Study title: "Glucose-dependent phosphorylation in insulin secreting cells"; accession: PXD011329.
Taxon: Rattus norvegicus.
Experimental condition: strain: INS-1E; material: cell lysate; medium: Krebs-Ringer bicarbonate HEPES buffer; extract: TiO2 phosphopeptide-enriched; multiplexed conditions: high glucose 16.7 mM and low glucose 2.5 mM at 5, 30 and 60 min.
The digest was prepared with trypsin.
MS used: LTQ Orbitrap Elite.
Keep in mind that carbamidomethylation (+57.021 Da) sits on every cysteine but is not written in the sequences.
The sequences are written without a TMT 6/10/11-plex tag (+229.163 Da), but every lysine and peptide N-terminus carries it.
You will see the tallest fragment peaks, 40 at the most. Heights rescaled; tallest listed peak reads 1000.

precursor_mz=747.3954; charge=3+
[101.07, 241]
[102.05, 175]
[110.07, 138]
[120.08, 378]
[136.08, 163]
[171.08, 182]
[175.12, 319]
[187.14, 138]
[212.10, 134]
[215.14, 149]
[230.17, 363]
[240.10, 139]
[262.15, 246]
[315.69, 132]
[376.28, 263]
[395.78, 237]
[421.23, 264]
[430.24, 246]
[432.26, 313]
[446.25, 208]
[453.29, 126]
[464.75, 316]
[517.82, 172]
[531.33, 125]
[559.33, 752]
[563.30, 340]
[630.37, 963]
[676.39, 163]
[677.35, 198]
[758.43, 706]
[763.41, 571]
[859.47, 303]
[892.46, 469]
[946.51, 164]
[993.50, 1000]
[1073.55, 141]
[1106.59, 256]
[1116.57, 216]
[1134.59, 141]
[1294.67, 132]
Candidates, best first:
1) ESLAQTSSTITESLMGISR [0.99]
Formula: C90[13C]4H163N24[15N]O35S | Mass error: +3.3 ppm | Matched intensity: 72% | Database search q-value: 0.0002
Assignments:
y1 175.12
y2 262.15
y4 432.26
y5 563.30
y6 676.39
y7 763.41
y8 892.46
y9 993.50
y10 1106.59
y12 1294.67
b2 446.25
b3 559.33
b4 630.37
b5 758.43
b6 859.47
b7 946.51
b9 1134.59
b9-H2O 1116.57
a3 531.33
TI-CO internal 187.14
TI internal 215.14
imm Q 101.07
imm E 102.05
cleaved tag 230.17